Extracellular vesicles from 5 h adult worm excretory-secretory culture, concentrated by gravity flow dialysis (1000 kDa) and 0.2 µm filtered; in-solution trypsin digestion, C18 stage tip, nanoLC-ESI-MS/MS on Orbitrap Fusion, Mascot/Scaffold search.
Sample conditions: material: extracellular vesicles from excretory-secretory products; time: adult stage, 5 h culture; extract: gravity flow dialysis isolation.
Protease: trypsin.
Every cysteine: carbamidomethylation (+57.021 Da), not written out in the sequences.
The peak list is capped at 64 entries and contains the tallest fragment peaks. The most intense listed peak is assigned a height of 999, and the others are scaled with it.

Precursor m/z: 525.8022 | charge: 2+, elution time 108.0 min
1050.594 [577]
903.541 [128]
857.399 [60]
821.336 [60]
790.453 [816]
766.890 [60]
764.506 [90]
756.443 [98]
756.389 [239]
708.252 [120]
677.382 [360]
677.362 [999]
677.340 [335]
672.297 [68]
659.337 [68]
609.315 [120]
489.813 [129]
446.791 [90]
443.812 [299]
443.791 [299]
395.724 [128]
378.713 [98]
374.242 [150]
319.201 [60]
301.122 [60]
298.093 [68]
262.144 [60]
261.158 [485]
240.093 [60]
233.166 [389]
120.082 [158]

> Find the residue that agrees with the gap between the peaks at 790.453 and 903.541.
With a residue mass of 113.084, leucine or isoleucine (L/I) matches the gap of 113.088.

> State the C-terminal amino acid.
Lysine (K)

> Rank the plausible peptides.
FLLPNFTAK (confidence 98%)

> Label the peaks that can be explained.
120.082	imm(F)
233.166	a2+
261.158	b2+
319.201	y3+
374.242	b3+
395.724	y7++
677.362	y6+
790.453	y7+
903.541	y8+
1050.594	prec+

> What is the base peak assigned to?
m/z 677.362 represents y6+, namely the last 6 residues (PNFTAK), charge 1+.

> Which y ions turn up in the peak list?
y3, y6, y7 and y8.

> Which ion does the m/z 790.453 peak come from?
mz=790.453; ion=y7+; description=the last 7 residues (LPNFTAK), charge 1+

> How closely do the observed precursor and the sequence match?
Using the theoretical m/z of 525.8028, one obtains an error of -1.1 ppm.